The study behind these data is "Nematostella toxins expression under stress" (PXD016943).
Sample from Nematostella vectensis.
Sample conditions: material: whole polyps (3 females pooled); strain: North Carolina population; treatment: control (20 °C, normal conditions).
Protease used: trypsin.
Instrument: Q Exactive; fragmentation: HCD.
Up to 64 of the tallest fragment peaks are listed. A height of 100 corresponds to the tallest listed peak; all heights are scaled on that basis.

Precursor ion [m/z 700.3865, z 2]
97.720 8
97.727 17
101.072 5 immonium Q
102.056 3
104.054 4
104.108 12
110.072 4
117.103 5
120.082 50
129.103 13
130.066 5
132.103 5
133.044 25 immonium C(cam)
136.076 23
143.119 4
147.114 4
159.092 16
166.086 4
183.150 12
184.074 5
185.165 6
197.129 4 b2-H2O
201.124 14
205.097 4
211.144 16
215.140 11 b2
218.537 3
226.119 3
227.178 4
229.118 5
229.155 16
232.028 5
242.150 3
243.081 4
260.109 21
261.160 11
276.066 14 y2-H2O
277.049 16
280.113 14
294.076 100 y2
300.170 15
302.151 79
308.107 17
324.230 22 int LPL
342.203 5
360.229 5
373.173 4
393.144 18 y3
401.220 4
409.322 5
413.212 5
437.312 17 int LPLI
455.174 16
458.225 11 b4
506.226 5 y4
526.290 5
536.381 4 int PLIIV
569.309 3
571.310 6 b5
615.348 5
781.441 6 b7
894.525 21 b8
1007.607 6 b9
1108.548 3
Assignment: LTDQLPLIIVC[Carbamidomethyl]D
Confidence: high
Monoisotopic mass: 1398.7429 Da | Matched intensity: 35% | Backbone bonds with an ion: 7 of 11 | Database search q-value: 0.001 | Organism: Nematostella vectensis | Order taken from the database: L1-T2, D3-Q4, P6-L7, C11-D12